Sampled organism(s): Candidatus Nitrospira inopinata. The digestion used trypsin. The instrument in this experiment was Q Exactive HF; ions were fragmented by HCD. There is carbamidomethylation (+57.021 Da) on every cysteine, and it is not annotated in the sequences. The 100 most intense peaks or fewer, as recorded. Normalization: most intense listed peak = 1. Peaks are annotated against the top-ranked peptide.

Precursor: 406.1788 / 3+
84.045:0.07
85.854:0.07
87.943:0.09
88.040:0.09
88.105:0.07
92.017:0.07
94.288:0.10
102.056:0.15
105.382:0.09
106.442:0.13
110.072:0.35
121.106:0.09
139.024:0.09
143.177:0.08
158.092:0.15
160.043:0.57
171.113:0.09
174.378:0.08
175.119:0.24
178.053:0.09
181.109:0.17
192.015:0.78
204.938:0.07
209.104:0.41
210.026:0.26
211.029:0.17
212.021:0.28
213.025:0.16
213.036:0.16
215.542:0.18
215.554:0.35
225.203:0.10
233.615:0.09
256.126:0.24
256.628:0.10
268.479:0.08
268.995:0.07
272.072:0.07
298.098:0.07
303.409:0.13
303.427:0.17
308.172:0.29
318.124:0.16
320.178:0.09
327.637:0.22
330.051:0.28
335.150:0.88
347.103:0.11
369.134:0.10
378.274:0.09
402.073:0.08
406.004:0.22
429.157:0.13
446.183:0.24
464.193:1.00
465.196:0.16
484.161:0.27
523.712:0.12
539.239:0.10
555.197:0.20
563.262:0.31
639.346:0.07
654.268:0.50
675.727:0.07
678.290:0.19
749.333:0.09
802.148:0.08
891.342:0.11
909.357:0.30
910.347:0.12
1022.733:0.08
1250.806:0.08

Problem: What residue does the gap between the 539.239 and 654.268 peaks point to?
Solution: The gap comes to 115.029. The residue that fits is aspartate (D), residue mass 115.027.

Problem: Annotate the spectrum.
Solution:
- E-H2O immonium, 84.045
- D immonium, 88.040
- E immonium, 102.056
- H immonium, 110.072
- y1-NH3, 158.092
- b2, 171.113
- y1, 175.119
- int(AH-CO), 181.109
- int(AH), 209.104
- int(HC), 298.098
- b3, 308.172
- y2-NH3, 318.124
- b6++, 327.637
- y2, 335.150
- int(CAD), 347.103
- int(AHC), 369.134
- y3-H2O, 446.183
- y3, 464.193
- y3 iso1, 465.196
- int(HCAD), 484.161
- y8++, 523.712
- b5, 539.239
- y4, 563.262
- b6, 654.268
- y5, 678.290
- y6, 749.333
- y7-H2O, 891.342
- y7, 909.357

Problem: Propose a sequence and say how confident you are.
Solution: VAHCADVECR
Estimated confidence: 0.99

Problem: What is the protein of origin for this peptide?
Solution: Uncharacterized protein (NITINOP_1004, A0A0S4KUG9), residues 636 to 645.

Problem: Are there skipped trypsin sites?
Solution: No, none.

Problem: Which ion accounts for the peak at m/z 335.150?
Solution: That peak, m/z 335.150, is y2: the last 2 residues (CR), charge 1+.

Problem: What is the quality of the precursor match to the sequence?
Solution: That is an error of +1.7 ppm, since the calculated m/z is 406.1781.